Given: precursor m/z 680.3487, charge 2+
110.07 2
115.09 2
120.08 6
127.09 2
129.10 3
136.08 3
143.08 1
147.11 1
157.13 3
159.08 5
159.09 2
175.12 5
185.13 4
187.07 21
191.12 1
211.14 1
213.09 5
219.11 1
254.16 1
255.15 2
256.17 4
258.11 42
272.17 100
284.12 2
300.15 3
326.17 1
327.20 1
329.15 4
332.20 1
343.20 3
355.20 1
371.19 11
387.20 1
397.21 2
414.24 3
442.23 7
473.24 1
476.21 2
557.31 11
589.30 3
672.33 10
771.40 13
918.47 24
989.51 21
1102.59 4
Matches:
* DAALAFVDGIDPR (99%)
Precursor mass error: -0.1 ppm
Source protein: Orotidine 5'-phosphate decarboxylase (pyrF, A0A157BHI2)
Species: Enterobacter cloacae
Neutral mass: 1358.683 Da
Annotated peaks: 175.12: y1 | 272.17: y2 | 387.20: y3 | 557.31: y5 | 672.33: y6 | 771.40: y7 | 918.47: y8 | 989.51: y9 | 1102.59: y10 | 187.07: b2 | 258.11: b3 | 371.19: b4 | 442.23: b5 | 589.30: b6 | 254.16: y2-H2O | 255.15: y2-NH3 | 159.08: a2 | 343.20: a4 | 414.24: a5 | 115.09: int. AA-CO | 143.08: int. AA | 157.13: int. AL-CO | 185.13: int. AL | 191.12: int. AF-CO | 213.09: int. DP | 219.11: int. AF | 256.17: int. AAL | 326.17: int. IDP | 327.20: int. AALA | 332.20: int. LAF | 120.08: Imm-F

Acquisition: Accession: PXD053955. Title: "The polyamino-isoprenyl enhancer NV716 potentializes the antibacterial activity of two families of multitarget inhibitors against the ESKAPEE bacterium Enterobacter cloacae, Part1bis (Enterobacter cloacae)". Source species: Enterobacter cloacae. Sample conditions: strain: ATCC 23355; material: cell lysate; extract: streptavidin enrichment of click-labelled proteins. Proteins were digested with trypsin. MS/MS acquired on Q Exactive Plus. Where isotope peaks gave a fragment's charge, it was converted to its singly charged m/z.